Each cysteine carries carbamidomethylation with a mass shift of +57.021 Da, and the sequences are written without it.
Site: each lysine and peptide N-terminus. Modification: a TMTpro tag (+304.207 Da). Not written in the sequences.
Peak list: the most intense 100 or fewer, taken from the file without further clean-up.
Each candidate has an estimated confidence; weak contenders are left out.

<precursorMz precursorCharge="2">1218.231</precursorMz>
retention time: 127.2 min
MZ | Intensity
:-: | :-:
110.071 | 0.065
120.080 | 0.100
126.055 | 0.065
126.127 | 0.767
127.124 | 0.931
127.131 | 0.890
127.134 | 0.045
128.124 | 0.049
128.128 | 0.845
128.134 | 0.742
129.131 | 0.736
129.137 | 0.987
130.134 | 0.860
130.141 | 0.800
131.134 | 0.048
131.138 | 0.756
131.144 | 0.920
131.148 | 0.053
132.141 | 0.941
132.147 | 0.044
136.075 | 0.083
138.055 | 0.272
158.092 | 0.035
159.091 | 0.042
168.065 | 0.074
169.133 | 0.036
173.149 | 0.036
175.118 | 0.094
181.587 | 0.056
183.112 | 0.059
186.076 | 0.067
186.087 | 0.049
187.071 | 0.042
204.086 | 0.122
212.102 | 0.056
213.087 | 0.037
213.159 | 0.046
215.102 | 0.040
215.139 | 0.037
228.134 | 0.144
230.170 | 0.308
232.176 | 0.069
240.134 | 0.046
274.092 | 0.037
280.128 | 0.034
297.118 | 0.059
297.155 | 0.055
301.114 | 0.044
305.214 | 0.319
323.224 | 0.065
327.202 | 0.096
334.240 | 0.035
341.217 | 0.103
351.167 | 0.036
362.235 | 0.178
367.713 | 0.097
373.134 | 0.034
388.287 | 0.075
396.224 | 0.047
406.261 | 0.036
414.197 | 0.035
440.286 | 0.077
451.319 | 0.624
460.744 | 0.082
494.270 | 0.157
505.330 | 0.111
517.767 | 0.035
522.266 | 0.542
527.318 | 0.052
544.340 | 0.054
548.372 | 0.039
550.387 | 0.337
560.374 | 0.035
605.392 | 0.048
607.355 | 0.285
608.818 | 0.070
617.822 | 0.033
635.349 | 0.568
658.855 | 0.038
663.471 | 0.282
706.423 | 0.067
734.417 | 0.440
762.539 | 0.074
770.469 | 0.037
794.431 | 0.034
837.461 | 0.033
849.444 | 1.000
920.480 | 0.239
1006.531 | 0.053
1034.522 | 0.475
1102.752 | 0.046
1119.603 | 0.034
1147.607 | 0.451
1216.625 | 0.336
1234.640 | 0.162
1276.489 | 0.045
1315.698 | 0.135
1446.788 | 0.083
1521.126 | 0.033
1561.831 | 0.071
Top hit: GCIVDANLSVLNLVIVK (confident)
Monoisotopic mass: 2434.4478 Da
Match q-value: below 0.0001
Taxon: Mus musculus
Measured neutral mass: 2434.447 Da
Residues whose order the peaks leave open: N12-L13
Peak annotations: 451.319: y1, 550.387: y2, 663.471: y3, 762.539: y4, 1102.752: y7, 362.235: b1, 522.266: b2, 635.349: b3, 734.417: b4, 849.444: b5, 920.480: b6, 1034.522: b7, 1147.607: b8, 1234.640: b9, 1446.788: b11, 1216.625: b9-H2O, 1315.698: b10-H2O, 334.240: a1, 494.270: a2, 607.355: a3, 706.423: a4, 1006.531: a7, 158.092: int AN-CO, 186.087: int AN, 187.071: int DA, 213.159: int IV, 215.102: int VD, 228.134: int NL, 301.114: int DAN, 327.202: int VLN, 341.217: int LNL, 414.197: int DANL, 440.286: int VLNL, 305.214: tag ion, 126.127: reporter ion, 127.124: reporter ion, 127.131: reporter ion, 127.134: reporter ion, 128.124: reporter ion, 128.128: reporter ion, 128.134: reporter ion, 129.131: reporter ion, 129.137: reporter ion, 130.134: reporter ion, 130.141: reporter ion, 131.134: reporter ion, 131.138: reporter ion, 131.144: reporter ion, 131.148: reporter ion, 132.141: reporter ion, 132.147: reporter ion

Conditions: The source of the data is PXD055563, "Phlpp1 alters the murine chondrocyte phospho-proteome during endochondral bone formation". Source species: Mus musculus. Experimental condition: material: chondrocytes; extract: total protein (unenriched); fraction: 09. Enzyme: trypsin. The spectra were recorded on Orbitrap Fusion Lumos.